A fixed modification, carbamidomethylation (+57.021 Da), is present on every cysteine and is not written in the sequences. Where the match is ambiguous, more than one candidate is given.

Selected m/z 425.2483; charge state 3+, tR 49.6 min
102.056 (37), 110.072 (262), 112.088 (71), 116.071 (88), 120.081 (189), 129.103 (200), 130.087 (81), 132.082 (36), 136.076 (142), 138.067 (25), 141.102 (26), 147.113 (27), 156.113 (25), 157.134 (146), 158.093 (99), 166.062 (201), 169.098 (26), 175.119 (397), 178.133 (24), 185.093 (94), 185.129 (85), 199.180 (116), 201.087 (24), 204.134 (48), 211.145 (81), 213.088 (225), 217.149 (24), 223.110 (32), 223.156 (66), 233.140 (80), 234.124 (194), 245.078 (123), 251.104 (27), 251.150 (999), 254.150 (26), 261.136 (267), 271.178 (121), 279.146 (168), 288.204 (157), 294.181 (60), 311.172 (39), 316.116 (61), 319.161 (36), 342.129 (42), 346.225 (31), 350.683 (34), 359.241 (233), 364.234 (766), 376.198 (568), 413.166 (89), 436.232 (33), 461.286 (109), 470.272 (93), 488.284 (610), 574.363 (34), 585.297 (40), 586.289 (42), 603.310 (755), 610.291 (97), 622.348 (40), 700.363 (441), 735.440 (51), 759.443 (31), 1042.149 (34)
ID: IHIPLPDEAIR
How sure: almost certain, 99%
Other candidates: none
PTMs: none | Chemical formula: C58H96N16O16 | Intensity explained: 68% | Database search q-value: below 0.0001 | Observed mass: 1272.723 Da
Annotated peaks: 102.056 immonium E; 110.072 immonium H; 112.088 immonium R-NH3; 157.134 internal AI-CO; 158.093 y1-NH3; 175.119 y1; 185.093 internal PD-CO; 185.129 internal AI; 201.087 internal EA; 211.145 internal IP; 213.088 internal PD; 223.156 a2; 233.140 b2-H2O; 245.078 internal DE; 251.150 b2; 271.178 y2-NH3; 288.204 y2; 316.116 internal DEA; 342.129 internal PDE; 346.225 b3-H2O; 350.683 y6++; 359.241 y3; 364.234 b3; 413.166 internal PDEA; 461.286 b4; 470.272 y4-H2O; 488.284 y4; 585.297 y5-H2O; 586.289 y5-NH3; 603.310 y5; 700.363 y6

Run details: Sample conditions: material: cell pellet. Proteins were cut into peptides with trypsin. MS instrument: Q Exactive.